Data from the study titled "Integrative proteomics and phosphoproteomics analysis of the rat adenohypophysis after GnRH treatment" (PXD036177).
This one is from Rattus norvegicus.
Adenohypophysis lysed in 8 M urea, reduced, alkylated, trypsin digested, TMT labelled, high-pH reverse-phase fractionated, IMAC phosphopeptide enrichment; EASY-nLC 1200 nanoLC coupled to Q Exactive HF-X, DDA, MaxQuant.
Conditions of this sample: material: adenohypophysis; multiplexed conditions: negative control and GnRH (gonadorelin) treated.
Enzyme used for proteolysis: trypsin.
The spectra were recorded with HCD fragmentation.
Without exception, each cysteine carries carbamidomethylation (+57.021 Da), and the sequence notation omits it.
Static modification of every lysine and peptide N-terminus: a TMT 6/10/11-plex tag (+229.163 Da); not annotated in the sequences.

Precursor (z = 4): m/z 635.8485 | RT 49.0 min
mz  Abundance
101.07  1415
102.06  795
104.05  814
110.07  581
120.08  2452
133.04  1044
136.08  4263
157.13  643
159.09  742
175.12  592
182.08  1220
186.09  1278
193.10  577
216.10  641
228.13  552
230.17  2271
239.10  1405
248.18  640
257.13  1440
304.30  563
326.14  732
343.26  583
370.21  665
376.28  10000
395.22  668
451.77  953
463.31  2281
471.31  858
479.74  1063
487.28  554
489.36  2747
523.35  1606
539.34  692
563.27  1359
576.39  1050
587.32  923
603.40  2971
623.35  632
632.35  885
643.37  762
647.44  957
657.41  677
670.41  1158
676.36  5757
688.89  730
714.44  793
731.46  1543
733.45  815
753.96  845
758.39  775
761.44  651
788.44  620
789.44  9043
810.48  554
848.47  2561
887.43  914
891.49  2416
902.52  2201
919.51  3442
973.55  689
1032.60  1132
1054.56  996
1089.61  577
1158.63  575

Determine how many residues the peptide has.
Residue count: 18.

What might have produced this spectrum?
MDSLLIAGQINTYCQNIK
Match probability: 0.99

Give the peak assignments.
101.07 imm Q | 104.05 imm M | 133.04 imm C(cam) | 136.08 imm Y | 186.09 internal GQ | 216.10 internal NT | 228.13 internal IN | 230.17 cleaved tag | 257.13 internal AGQ | 370.21 internal IAGQ | 376.28 y1+ | 489.36 y2+ | 563.27 b3+ | 603.40 y3+ | 676.36 b4+ | 714.44 y4-NH3+ | 731.46 y4+ | 761.44 a5+ | 789.44 b5+ | 891.49 y5+ | 902.52 b6+ | 1054.56 y6+